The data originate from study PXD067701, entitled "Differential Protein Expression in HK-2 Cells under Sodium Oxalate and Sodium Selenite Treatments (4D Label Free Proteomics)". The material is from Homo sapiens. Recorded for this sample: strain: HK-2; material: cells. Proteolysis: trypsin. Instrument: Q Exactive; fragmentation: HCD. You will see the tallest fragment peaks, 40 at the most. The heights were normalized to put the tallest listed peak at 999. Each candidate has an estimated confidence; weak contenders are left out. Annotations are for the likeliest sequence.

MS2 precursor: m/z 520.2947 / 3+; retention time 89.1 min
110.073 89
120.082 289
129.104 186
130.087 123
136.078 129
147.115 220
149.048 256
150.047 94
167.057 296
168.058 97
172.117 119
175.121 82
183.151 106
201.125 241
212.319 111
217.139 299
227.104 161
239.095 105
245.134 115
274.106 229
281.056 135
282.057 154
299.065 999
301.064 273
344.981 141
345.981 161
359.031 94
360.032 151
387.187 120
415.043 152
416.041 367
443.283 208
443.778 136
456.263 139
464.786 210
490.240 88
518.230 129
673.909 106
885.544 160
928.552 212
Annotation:
147.115	y1 +K
928.552	y8
245.134	b2 +MI
518.230	b5 +SDA
129.104	y1-18
130.087	y1-17
201.125	y4-17^2+
456.263	y8-17^2+
217.139	a2
Sequence: MISDAIPELK[Carbamyl]ASIK, long shot
Neutral mass: 1557.862 Da